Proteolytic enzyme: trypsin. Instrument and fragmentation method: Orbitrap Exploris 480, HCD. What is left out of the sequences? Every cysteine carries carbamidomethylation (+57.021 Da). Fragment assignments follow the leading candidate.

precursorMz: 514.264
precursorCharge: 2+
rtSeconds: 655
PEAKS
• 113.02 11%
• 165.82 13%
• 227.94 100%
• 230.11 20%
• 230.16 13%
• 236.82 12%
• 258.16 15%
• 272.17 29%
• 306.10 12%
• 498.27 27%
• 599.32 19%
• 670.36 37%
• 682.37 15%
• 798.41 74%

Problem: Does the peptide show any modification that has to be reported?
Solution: None to report.

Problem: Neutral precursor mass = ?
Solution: 1026.513 Da, from (m/z − 1.00728) × 2.

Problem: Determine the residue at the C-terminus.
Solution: R, that is, arginine.

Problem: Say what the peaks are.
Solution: 272.17 = y2 | 498.27 = y4 | 599.32 = y5 | 670.36 = y6 | 798.41 = y7 | 230.11 = b2

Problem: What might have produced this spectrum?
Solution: TQQATPEPR (prob. 0.99)

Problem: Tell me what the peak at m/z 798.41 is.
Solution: At m/z 798.41 the ion is y7, which denotes the last 7 residues (QATPEPR), charge 1+.

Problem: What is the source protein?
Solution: CapZ-interacting protein (Rcsd1, A0AAX6Q1H3, Heterocephalus glaber), residues 486 to 494; the same sequence is also encoded elsewhere (other genes: 1).

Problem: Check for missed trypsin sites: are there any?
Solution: There are none.

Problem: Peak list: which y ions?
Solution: y2, y4, y5, y6 and y7.